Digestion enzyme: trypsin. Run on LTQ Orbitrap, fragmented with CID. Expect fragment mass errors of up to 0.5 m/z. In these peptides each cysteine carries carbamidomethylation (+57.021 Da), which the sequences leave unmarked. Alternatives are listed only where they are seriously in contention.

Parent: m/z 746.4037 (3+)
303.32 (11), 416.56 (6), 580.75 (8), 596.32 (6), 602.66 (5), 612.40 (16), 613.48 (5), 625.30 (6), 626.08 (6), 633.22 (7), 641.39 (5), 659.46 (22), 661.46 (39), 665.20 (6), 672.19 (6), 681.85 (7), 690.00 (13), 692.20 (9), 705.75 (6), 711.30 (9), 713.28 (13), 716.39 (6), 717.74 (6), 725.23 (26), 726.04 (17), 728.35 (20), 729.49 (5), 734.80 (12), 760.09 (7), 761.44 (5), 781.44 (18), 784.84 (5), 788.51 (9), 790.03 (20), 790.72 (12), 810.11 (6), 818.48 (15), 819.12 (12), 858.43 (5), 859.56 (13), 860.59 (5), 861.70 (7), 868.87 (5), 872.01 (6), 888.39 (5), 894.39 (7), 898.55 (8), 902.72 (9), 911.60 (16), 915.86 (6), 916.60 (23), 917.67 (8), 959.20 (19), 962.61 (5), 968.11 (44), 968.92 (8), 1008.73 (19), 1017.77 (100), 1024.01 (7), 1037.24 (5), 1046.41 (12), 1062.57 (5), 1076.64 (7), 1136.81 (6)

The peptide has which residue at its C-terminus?
Lysine, written K.

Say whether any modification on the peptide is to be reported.
No modification to report.

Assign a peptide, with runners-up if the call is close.
AVEAPARQIAENAGAEGSVIVGK
Probability correct: 99%
Could also be: nothing close

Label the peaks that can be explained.
b21(2+) = 1017.77; b20(2+) = 968.11; b13(2+) = 661.46; y10 = 916.60; y7 = 659.46; b16(2+) = 790.03; b21-H2O(2+) = 1008.73; b20-H2O(2+) = 959.20; b19(2+) = 911.60; b17(2+) = 818.48; y9 = 859.56; b14(2+) or y21(3+) = 690.00; b22(2+) = 1046.41; y3 = 303.32; b19-H2O(2+) = 902.72; y8 = 788.51; y10-H2O = 898.55; y10 iso1 = 917.67; b12(2+) = 626.08; b11 = 1136.81; y9 iso1 = 860.59

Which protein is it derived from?
Chaperonin GroEL 2 (groEL2, Q9L691, Rhizobium leguminosarum), residues 446 to 468 (not unique: other genes encoding it, 2).

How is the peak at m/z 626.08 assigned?
The peak at m/z 626.08 comes from b12(2+), that is, the first 12 residues (AVEAPARQIAEN), charge 2+.